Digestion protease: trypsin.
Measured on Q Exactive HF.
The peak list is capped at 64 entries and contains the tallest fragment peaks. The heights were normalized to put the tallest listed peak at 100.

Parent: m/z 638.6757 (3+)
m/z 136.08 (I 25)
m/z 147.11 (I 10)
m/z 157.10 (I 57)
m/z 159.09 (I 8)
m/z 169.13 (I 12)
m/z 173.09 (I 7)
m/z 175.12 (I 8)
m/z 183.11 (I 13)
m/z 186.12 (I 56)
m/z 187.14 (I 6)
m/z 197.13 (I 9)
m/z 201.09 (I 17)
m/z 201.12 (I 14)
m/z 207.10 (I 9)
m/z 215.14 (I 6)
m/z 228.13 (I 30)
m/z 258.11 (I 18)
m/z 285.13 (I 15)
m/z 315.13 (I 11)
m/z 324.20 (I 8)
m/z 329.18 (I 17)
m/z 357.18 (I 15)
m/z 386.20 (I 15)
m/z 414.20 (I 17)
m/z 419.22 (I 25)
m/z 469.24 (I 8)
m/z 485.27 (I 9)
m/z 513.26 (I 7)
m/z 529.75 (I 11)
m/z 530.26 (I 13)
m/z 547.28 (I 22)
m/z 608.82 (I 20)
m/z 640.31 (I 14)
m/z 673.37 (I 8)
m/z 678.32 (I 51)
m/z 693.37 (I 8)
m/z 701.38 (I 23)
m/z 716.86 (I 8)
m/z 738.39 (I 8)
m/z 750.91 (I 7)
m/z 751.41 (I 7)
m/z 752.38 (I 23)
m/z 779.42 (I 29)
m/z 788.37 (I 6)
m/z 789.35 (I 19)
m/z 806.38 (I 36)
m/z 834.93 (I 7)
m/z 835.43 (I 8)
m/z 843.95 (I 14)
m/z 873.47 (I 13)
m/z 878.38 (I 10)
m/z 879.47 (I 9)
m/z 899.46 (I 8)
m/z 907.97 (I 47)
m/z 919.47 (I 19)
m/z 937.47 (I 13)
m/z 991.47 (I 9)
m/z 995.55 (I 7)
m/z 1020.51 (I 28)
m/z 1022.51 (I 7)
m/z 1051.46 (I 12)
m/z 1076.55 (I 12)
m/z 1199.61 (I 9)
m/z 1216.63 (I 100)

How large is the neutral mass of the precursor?
(m/z − 1.00728) × 3 = 1913.005 Da.

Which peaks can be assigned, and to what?
- 147.11: y1
- 419.22: y5
- 547.28: y6
- 678.32: y7
- 806.38: y8
- 919.47: y9
- 1020.51: y10
- 1216.63: y12
- 608.82: y12(2+)
- 701.38: y14(2+)
- 750.91: y15(2+)
- 779.42: y16(2+)
- 843.95: y17(2+)
- 879.47: y18(2+)
- 907.97: y19(2+)
- 157.10: b2
- 228.13: b3
- 357.18: b4
- 414.20: b5
- 513.26: b6
- 995.55: b11
- 173.09: y4-NH3(2+)
- 530.26: y6-NH3
- 788.37: y8-H2O
- 789.35: y8-NH3
- 1199.61: y12-NH3
- 834.93: y17-H2O(2+)
- 835.43: y17-NH3(2+)
- 899.46: y19-NH3(2+)
- 329.18: a4
- 386.20: a5
- 485.27: a6
- 169.13: int(PV-CO)
- 183.11: int(VT-H2O)
- 186.12: int(GK)
- 187.14: int(TL-CO)
- 197.13: int(PV)
- 201.09: int(AE)
- 201.12: int(VT)
- 215.14: int(TL)
- 258.11: int(GAE)
- 315.13: int(GAEG)
- 751.41: y15(2+) iso1

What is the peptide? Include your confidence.
VGAEGVGKPVTLQMQGGGTK, probability 99%

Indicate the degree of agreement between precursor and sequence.
Compared with the calculated m/z (638.6753), the error amounts to +0.6 ppm.